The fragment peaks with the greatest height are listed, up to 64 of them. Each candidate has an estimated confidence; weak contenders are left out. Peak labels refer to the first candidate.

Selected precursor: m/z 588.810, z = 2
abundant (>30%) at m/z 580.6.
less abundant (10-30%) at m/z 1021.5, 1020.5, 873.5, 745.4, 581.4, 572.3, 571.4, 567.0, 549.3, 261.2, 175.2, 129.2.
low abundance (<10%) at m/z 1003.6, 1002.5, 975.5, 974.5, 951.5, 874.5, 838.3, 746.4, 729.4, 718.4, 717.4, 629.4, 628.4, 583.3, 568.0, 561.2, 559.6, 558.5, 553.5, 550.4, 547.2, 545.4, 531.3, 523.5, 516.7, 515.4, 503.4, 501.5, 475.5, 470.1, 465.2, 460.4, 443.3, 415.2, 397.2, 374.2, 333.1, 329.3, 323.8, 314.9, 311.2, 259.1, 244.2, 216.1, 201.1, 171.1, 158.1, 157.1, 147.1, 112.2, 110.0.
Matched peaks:
129.2 a1
157.1 y1-H2O
175.2 y1
415.2 y3-NH3
549.3 b5
717.4 a7
729.4 y6
745.4 b7
873.5 y8 or b8
974.5 a9
1002.5 b9
1020.5 y9
1021.5 y9 M+1
Putative peptide: RFGSTPVQER (very high, 99%)
Molecular formula: C50H81N17O16
Neutral mass: 1175.605 Da
Residues the ladder does not order: F2-S4, P6-V7, Q8-E9

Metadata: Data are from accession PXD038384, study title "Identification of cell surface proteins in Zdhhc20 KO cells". The sample was prepared from Mus musculus. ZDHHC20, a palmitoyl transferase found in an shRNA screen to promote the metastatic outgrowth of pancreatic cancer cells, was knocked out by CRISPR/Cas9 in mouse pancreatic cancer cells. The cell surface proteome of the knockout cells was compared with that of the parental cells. Proteins were digested with trypsin. Setup: Orbitrap Fusion Lumos, HCD. Fragments were measured at unit resolution, so match them within 0.5 m/z.